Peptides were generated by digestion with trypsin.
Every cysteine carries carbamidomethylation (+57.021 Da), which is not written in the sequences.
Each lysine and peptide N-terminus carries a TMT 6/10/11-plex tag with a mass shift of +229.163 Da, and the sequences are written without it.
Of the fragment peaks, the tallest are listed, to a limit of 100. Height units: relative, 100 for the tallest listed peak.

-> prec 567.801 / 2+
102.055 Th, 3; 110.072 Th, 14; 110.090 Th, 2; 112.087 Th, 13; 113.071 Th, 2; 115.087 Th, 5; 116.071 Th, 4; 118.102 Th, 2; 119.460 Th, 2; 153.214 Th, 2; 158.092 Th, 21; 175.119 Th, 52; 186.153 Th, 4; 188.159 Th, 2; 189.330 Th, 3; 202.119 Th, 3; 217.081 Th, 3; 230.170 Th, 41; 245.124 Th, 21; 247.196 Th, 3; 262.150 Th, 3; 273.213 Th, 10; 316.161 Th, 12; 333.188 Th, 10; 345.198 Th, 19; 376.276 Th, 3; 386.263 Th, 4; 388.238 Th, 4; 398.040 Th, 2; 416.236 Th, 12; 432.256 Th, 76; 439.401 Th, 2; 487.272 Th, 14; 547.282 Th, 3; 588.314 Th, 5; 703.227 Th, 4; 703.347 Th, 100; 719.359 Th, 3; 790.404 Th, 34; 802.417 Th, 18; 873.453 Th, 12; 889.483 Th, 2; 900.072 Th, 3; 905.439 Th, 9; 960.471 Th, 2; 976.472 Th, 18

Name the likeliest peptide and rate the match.
DAATDVASR [confident]

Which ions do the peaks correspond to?
| m/z | ion |
|---|---|
| 112.087 | imm R-NH3 |
| 158.092 | y1-NH3 |
| 175.119 | y1 |
| 217.081 | internal-TD |
| 230.170 | cleaved tag |
| 245.124 | y2-NH3 |
| 262.150 | y2 |
| 316.161 | y3-NH3 |
| 333.188 | y3 |
| 345.198 | b1 |
| 388.238 | a2 |
| 416.236 | b2 |
| 432.256 | y4 |
| 487.272 | b3 |
| 547.282 | y5 |
| 588.314 | b4 |
| 703.347 | b5 |
| 719.359 | y7 |
| 790.404 | y8 |
| 802.417 | b6 |
| 873.453 | b7 |
| 960.471 | b8 |

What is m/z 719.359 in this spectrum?
You are looking at y7 at m/z 719.359, which corresponds to the last 7 residues (ATDVASR), charge 1+.

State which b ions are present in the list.
b1, b2, b3, b4, b5, b6, b7 and b8.

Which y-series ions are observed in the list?
y1, y2, y3, y4, y5, y7 and y8.

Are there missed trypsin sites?
Missed sites: 0.